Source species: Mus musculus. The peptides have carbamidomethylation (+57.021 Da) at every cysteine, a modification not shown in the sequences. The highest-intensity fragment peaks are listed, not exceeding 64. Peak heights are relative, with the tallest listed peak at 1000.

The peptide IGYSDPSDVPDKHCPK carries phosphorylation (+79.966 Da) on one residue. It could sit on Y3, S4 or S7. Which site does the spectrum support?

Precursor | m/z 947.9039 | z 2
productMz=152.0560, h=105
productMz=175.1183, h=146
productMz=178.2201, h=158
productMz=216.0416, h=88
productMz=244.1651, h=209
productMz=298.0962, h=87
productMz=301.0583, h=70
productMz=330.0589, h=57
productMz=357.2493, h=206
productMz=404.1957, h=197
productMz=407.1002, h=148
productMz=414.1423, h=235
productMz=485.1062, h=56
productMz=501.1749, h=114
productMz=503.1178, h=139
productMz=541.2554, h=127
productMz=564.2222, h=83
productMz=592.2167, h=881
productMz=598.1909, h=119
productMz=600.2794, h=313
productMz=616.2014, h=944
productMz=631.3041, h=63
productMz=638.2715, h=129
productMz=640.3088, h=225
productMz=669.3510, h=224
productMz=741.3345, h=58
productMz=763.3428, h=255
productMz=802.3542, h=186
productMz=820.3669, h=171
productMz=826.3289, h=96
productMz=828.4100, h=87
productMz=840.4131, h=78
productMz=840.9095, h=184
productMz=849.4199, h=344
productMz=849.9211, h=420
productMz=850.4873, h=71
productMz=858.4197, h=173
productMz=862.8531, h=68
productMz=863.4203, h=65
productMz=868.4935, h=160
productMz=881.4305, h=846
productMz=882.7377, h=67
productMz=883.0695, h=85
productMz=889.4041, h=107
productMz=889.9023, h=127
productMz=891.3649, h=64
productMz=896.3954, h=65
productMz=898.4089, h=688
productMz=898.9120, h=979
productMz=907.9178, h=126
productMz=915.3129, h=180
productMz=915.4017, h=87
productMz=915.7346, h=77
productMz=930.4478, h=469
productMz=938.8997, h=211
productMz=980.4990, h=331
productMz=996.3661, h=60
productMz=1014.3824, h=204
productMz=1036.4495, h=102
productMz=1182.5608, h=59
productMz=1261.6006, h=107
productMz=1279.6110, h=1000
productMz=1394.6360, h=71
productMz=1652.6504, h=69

Ion evidence (b3 at 414.1423 and y13^2 at 741.3345) fits Y3, not S4. b3 at 414.1423, b5 at 616.2014 and y11 at 1279.6110 can be matched with the modification on Y3, but not with it on S7. Site assignment: Y3 (IGY(ph)SDPSDVPDKHCPK).

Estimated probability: 99%
What each peak is:
244.1651 → y2
404.1957 → y3
541.2554 → y4
669.3510 → y5
881.4305 → y7
980.4990 → y8
1182.5608 → y10
1279.6110 → y11
640.3088 → y11^2
1394.6360 → y12
741.3345 → y13^2
862.8531 → y14^2
891.3649 → y15^2
414.1423 → b3
501.1749 → b4
616.2014 → b5
915.3129 → b8
1014.3824 → b9
826.3289 → b14^2
863.4203 → y7-H2O
1261.6006 → y11-H2O
631.3041 → y11-H2O^2
598.1909 → b5-H2O
996.3661 → b9-H2O
898.9120 → p-H3PO4^2
938.8997 → p-H2O^2
298.0962 → int. HC
301.0583 → int. GY(ph)
503.1178 → int. GY(ph)SD
638.2715 → int. PDKHC
216.0416 → imm. Y(ph)